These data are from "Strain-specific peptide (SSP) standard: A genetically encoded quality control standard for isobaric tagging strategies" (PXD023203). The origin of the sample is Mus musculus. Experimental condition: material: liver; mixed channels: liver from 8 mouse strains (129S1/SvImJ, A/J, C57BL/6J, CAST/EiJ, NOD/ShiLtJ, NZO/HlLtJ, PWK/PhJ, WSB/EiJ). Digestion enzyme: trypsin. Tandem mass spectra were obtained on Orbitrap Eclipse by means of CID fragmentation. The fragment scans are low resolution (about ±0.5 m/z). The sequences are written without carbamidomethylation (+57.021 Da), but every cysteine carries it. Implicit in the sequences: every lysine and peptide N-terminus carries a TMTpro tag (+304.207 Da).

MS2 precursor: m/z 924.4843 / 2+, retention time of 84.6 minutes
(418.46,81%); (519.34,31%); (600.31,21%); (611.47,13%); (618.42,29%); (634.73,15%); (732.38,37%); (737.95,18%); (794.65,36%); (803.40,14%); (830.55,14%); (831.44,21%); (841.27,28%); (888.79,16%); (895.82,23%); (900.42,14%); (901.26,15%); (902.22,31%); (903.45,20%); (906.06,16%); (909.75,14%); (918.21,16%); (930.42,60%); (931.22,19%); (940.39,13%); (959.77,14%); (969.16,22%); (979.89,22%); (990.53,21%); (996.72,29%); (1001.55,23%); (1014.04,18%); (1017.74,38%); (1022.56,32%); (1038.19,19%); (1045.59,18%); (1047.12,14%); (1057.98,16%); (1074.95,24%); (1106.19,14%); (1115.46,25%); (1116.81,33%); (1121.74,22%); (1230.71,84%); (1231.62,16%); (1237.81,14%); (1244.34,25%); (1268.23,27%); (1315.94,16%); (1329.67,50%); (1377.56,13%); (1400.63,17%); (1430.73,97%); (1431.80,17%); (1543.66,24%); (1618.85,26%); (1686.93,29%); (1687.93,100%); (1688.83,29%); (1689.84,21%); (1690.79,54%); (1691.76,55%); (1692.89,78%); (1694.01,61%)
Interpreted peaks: y4 at 611.47 | y6 at 831.44 | y7 at 930.42 | y8 at 1045.59 | y9 at 1116.81 | y10 at 1230.71 | y11 at 1329.67 | y12 at 1430.73 | b1 at 418.46 | b2 at 519.34 | b3 at 618.42 | b4 at 732.38 | b5 at 803.40 | b7 at 1017.74 | b9 at 1237.81 | b10 at 1400.63 | b3-H2O at 600.31 | b6-H2O at 900.42 | y7 isotope at 931.22 | y10 isotope at 1231.62 | y12 isotope at 1431.80
Leading candidate: LTVNADVGYYSWR
Estimated confidence: 0.99
Formula: C79[13C]7H127N19[15N]2O24
Calculated mass: 1846.9538 Da
Precursor error: +0.1 ppm
Matched intensity: 39%
Bond coverage: 9 of 12
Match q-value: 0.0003
Protein's organism: Mus musculus